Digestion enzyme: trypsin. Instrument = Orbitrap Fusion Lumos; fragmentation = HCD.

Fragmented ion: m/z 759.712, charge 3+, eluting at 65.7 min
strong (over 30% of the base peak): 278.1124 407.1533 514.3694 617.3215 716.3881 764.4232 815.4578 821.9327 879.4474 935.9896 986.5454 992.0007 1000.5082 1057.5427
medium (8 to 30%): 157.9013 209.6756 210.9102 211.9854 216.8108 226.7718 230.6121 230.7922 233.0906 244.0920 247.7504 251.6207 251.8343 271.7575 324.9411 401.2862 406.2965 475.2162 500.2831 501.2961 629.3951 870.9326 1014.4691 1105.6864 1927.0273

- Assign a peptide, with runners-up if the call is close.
  1. YNEIDDNRVTAEEVDILLR | 99%

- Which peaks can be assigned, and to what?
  {"244.0920": "internal NE", "278.1124": "b2", "401.2862": "y3", "407.1533": "b3", "514.3694": "y4", "629.3951": "y5", "764.4232": "y13²⁺", "821.9327": "y14²⁺", "870.9326": "y15-NH3²⁺", "879.4474": "y15²⁺", "935.9896": "y16²⁺", "986.5454": "y8", "992.0007": "y17-NH3²⁺", "1000.5082": "y17²⁺", "1057.5427": "y18²⁺"}

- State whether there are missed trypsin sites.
  After R8; 1 in total.